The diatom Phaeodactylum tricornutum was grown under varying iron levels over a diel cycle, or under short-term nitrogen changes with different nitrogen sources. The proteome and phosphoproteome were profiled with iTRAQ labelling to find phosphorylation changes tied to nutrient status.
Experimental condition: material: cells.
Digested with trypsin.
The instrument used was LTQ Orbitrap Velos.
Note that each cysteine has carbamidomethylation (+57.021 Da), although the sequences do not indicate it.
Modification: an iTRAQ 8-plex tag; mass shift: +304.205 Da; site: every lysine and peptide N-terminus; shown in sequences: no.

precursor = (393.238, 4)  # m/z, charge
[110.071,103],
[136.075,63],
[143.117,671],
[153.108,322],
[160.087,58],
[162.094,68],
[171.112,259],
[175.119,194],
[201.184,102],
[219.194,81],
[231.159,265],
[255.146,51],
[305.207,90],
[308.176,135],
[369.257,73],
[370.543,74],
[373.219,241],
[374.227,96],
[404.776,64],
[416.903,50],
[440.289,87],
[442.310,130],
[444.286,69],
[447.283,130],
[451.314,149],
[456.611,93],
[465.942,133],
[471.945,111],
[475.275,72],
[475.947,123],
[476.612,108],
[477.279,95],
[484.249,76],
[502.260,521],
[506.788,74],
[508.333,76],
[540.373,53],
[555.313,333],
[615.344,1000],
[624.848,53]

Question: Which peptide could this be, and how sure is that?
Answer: RPFEKER
Reliability: 85%
Not ruled out: none of these (15%)

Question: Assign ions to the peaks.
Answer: 555.31: y6++; 231.16: b1++; 175.12: y1; 465.94: b6+++; 506.79: y5++; 370.54: y6+++

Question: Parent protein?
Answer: Small ribosomal subunit protein uS4 N-terminal domain-containing protein (PTTT1_LOCUS29513, A0A8J9X856), residues 9 to 15.